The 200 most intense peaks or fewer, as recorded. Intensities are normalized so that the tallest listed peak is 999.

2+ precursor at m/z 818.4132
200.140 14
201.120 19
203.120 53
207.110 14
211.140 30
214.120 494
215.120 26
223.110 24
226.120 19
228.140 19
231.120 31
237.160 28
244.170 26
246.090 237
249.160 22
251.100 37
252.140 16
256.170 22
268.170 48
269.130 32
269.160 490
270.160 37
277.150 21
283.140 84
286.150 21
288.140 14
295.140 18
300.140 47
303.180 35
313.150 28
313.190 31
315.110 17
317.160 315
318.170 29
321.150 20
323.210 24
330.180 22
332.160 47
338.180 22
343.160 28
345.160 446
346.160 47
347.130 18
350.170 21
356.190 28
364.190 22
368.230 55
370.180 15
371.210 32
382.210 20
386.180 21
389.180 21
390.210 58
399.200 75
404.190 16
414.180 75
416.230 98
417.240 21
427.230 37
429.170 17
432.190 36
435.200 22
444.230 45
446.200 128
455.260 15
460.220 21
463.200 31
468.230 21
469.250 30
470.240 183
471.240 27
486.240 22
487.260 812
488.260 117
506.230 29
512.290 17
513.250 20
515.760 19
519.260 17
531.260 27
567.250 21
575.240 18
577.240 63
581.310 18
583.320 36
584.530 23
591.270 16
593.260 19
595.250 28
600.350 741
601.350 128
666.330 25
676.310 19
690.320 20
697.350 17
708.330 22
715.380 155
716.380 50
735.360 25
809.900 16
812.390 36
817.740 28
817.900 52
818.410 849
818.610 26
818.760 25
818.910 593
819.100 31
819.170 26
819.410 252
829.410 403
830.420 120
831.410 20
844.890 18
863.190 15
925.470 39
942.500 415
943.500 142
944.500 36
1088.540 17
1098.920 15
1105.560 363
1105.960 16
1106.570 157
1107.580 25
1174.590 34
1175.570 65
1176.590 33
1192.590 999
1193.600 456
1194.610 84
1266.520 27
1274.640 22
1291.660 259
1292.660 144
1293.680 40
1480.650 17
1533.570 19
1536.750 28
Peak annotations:
303.180	y2
390.210	y3
487.260	y4
600.350	y5
715.380	y6
829.410	y7
942.500	y8
1105.560	y9
1192.590	y10
1291.660	y11
1536.750	y14
214.120	b3
345.160	b4
444.230	b5
531.260	b6
286.150	y2-17
469.250	y4-18
470.240	y4-17
583.320	y5-17
697.350	y6-18
812.390	y7-17
925.470	y8-17
1088.540	y9-17
1174.590	y10-18
1175.570	y10-17
1274.640	y11-17
513.250	b6-18
676.310	b7-18
416.230	a5
809.900	prec-17^2
818.410	prec^2
246.090	internal-GGM
288.140	internal-GMV
295.140	internal-PSQ-18
313.150	internal-PSQ
332.160	internal-VSY-18
343.160	internal-LND
350.170	internal-VSY
364.190	internal-SYL
346.160	b4 M+1
471.240	y4-17 M+1
488.260	y4 M+1
601.350	y5 M+1
716.380	y6 M+1
818.910	prec^2 M+1
819.410	prec^2 M+2
830.420	y7 M+1
943.500	y8 M+1
944.500	y8 M+2
1106.570	y9 M+1
1107.580	y9 M+2
1193.600	y10 M+1
1194.610	y10 M+2
1292.660	y11 M+1
Putative peptide: VGGMVSYLNDLPSQR
Reliability: firm
Not ruled out: none in contention
Chemical formula: C70H114N20O23S | Error: +2.0 ppm | Explained intensity: 75% | Cleavages seen: 12 of 14 | Protein: Peroxisomal acyl-coenzyme A oxidase 1 (Acox1, P07872) | Position in protein: 448-462 | Organism: Rattus norvegicus | Neutral mass: 1634.812 Da | Specificity: one end was not made by the enzyme | Order not fixed by the main ion series: Q14-R15

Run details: Taxon: Rattus norvegicus. Digestion enzyme: trypsin. Which instrument? Q Exactive HF-X.